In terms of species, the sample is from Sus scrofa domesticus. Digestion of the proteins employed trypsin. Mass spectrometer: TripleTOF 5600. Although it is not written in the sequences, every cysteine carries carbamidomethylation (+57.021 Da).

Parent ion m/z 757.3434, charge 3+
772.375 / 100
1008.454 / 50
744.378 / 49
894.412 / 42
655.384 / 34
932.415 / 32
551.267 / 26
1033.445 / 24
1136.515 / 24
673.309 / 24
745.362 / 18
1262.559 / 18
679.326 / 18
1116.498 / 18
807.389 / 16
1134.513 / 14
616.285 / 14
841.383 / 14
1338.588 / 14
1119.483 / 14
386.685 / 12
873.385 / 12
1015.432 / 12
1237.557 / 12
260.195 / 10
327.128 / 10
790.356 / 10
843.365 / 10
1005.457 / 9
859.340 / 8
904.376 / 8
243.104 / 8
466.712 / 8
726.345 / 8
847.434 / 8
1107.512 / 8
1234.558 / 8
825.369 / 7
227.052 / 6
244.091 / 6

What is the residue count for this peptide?
It contains 19 residues.

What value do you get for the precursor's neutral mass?
Taking the proton mass 1.00728 off the m/z and then multiplying by 3 gives 2269.008 Da.

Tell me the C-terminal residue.
Lysine (K)

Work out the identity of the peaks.
260.195 is y2; 551.267 is y4; 679.326 is y5; 807.389 is y6; 894.412 is y7; 1008.454 is y8; 1136.515 is y9; 1237.557 is y10; 1338.588 is y11; 616.285 is b5; 673.309 is b6; 772.375 is b7; 386.685 is b7²⁺; 932.415 is b8; 466.712 is b8²⁺; 1033.445 is b9; 1134.513 is b10; 1262.559 is b11; 790.356 is y6-NH3; 1119.483 is y9-NH3; 1015.432 is b9-H2O; 1116.498 is b10-H2O; 744.378 is a7; 1005.457 is a9; 1234.558 is a11; 244.091 is GEG internal

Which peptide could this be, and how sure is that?
CLRGEGVCTTQNSQQCMLK
Match probability: 99%
Runners-up: none found